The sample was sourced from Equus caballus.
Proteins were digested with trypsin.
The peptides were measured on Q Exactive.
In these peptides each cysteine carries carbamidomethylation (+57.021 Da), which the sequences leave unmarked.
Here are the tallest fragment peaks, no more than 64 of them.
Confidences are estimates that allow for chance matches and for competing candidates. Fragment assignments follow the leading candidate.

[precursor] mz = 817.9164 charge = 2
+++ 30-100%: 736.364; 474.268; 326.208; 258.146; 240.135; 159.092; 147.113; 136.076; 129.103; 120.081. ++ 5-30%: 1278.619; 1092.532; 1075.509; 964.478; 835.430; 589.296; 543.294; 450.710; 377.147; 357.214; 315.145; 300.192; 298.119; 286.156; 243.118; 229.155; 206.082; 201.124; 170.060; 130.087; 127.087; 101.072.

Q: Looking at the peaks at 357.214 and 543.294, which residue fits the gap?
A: The separation is 186.080, consistent with tryptophan (W) at residue mass 186.079.

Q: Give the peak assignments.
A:
101.07,Imm-Q
120.08,Imm-F
129.10,y1-H2O
130.09,y1-NH3
147.11,y1
159.09,Imm-W
201.12,internal-SI
229.16,y2-NH3
240.14,b3-H2O
258.15,b3
286.16,internal-VW
300.19,internal-SIV
315.15,internal-WQ
357.21,b4
377.15,internal-FDN
474.27,y4
543.29,b5
589.30,y5
736.36,y6
835.43,y7
964.48,y8
1075.51,y9-NH3
1092.53,y9
1278.62,y10

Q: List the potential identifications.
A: GSIVWQEVFDNNVK
Est. probability: 0.99